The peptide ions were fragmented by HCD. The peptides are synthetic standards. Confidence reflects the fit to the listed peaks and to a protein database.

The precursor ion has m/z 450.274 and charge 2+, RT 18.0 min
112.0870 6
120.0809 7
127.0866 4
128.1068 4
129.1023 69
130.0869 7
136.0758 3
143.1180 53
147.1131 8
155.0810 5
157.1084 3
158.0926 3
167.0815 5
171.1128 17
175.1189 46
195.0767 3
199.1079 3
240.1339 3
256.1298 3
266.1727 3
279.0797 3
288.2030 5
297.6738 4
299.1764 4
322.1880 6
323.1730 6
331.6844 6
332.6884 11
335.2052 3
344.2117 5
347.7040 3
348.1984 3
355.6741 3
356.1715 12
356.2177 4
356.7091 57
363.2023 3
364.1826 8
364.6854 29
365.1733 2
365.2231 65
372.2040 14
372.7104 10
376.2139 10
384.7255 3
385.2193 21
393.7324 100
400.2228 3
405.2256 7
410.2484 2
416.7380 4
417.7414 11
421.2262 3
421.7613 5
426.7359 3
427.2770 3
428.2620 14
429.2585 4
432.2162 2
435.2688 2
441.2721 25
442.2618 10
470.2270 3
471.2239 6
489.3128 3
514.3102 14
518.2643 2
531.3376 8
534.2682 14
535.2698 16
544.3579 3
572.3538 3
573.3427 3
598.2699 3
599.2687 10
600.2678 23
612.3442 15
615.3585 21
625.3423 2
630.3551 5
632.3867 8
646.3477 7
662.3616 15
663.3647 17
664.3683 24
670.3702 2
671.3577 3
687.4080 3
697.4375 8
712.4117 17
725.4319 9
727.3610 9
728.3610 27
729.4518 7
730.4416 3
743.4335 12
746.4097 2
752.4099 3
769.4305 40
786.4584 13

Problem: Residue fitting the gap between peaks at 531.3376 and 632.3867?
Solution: The difference is 101.0491, which corresponds to threonine (T), residue mass 101.0477.

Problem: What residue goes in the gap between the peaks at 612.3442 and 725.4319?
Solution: Subtraction gives 113.0877, which matches the residue mass of leucine or isoleucine (L/I) (113.0841).

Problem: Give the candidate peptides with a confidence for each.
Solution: LGPTSRLR
Reliability: 99%

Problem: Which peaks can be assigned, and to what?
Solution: {"immonium R-NH3": 112.0870, "internal-GP-CO": 127.0866, "a2": 143.1180, "internal-GP": 155.0810, "y1-H2O": 157.1084, "y1-NH3": 158.0926, "b2": 171.1128, "y1": 175.1189, "internal-PT": 199.1079, "internal-GPT": 256.1298, "y4²⁺": 266.1727, "y2": 288.2030, "b6-H2O²⁺": 297.6738, "y6-H2O²⁺": 356.2177, "y6-NH3²⁺": 356.7091, "y6²⁺": 365.2231, "y7-H2O²⁺": 384.7255, "y7-NH3²⁺": 385.2193, "y7²⁺": 393.7324, "y3-NH3": 427.2770, "parent-H2O²⁺": 441.2721, "y4-NH3": 514.3102, "y4": 531.3376, "b6": 612.3442, "y5-NH3": 615.3585, "y5": 632.3867, "a7": 697.4375, "y6-NH3": 712.4117, "b7": 725.4319, "y7-NH3": 769.4305, "y7": 786.4584}

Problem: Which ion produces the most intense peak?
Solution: Peak at m/z 393.7324, assigned y7²⁺: the last 7 residues (GPTSRLR), charge 2+.

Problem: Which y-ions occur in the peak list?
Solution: y1, y2, y4, y5, y6 and y7.

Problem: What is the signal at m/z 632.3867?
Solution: It is y5 at m/z 632.3867: the last 5 residues (TSRLR), charge 1+.

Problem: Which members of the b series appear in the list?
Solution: b2, b6 and b7.